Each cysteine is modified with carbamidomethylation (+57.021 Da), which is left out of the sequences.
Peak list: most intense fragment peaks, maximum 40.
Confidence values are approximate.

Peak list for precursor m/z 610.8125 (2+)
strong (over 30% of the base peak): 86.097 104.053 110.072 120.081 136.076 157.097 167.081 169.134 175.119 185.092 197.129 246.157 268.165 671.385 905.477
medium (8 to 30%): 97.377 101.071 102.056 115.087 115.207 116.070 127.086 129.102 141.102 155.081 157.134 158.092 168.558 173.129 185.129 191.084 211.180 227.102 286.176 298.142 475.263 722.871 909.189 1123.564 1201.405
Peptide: PSMSFPVSAAAR - confident
PTMs: none
Formula: C53H85N15O16S
Calculated mass: 1219.6019 Da
Error: +7.0 ppm
Bonds covered: 7 of 11
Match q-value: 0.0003
Protein's organism: Chlamydomonas reinhardtii
Observed mass: 1219.610 Da
Stretches of unproven order: S4-F5, P6-V7, S8-A10
Peak identities: 104.053 imm(M); 120.081 imm(F); 157.097 a2; 158.092 y1-NH3; 167.081 b2-H2O; 169.134 internal-PV-CO; 175.119 y1; 185.092 b2; 197.129 internal-PV; 246.157 y2; 475.263 y5; 671.385 y7; 905.477 y9; 1123.564 y11

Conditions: Sample origin: Chlamydomonas reinhardtii. The study characterises the ciliary glycocalyx of Chlamydomonas reinhardtii, whose main component is the mucin-like glycoprotein FMG1B, using cryo-EM, cryo-ET and proteomics, and compares wild type with fmg1b and fmg1a-fmg1b mutants. The runs deposited here are in-source CID LC-MS/MS analyses of isolated cilia from the wild-type strain, used to identify N-glycosites of FMG1B. Conditions of this sample: strain: M32; genotype: wild type; material: isolated cilia. The digesting enzyme was trypsin. The instrument in this experiment was Q Exactive HF; ions were fragmented by HCD.